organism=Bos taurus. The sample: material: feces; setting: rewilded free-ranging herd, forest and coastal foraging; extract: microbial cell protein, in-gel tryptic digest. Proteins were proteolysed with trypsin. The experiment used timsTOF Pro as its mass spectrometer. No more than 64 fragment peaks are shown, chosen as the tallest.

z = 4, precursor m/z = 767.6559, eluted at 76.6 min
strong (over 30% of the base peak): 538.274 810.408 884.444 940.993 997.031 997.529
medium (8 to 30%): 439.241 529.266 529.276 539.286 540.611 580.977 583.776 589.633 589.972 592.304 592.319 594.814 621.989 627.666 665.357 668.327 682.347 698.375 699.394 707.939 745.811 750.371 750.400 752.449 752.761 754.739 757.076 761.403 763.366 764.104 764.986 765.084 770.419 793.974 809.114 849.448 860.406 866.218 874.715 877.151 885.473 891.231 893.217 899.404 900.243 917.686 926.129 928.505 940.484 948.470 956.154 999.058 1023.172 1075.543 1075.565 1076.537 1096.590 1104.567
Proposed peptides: no confident match